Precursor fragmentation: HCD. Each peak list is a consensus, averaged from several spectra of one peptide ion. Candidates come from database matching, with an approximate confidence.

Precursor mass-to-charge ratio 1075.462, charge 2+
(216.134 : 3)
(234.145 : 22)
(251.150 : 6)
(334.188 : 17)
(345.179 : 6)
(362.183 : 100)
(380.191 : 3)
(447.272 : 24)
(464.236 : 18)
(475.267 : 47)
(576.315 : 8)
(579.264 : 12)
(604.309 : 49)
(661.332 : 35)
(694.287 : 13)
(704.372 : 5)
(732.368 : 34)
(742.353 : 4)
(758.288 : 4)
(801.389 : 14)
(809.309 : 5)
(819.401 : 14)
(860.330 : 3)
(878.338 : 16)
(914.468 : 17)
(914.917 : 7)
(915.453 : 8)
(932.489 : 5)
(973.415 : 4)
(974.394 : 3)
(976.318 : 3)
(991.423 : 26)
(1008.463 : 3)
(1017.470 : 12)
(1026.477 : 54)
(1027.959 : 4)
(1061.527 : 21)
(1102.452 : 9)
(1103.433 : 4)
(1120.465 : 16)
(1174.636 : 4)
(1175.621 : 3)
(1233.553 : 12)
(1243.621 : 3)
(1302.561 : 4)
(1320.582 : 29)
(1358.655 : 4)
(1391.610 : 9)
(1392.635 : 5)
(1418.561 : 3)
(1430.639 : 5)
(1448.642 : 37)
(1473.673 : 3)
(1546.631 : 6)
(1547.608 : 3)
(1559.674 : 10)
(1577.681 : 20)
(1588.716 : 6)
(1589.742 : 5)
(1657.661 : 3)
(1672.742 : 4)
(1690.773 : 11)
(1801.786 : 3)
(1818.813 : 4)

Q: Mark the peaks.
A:
216.134 y(2)-H2O
234.145 y(2)
251.150 LH internal
334.188 a(3)
345.179 y(3)-H2O
362.183 b(3)
380.191 HIE internal
447.272 a(4)
464.236 y(4)
475.267 b(4)
576.315 a(5)
579.264 y(5)
604.309 b(5)
661.332 b(6)
694.287 y(6)
704.372 a(7)
732.368 b(7)
801.389 b(8)-H2O
819.401 b(8)
878.338 y(8)-H3PO4
914.468 b(9)-H2O
915.453 b(9)-NH3
932.489 b(9)
976.318 y(8)
991.423 y(9)-H3PO4
1026.477 prec-H3PO4^2
1061.527 b(10)
1120.465 y(10)-H3PO4
1233.553 y(11)-H3PO4
1320.582 y(12)-H3PO4
1358.655 b(13)-H3PO4
1391.610 y(13)-H3PO4
1392.635 y(13)-H3PO4 13C
1418.561 y(12)
1448.642 y(14)-H3PO4
1546.631 y(14)
1577.681 y(15)-H3PO4
1588.716 b(15)-H3PO4
1589.742 b(15)-H3PO4 13C
1657.661 y(15)-H2O
1690.773 y(16)-H3PO4
1818.813 b(17)-H3PO4

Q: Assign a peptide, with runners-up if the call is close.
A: Q(-17.03)LHIEGASLELS(+79.97)DDDTESK, probability 99%

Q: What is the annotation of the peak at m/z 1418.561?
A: m/z 1418.561 corresponds to y(12), i.e. the last 12 residues (SLELSDDDTESK), charge 1+.

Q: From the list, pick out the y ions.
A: y2, y4, y5, y6, y8, y12 and y14.

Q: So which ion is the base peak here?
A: The peak at m/z 362.183 belongs to b(3), i.e. the first 3 residues (QLH), charge 1+.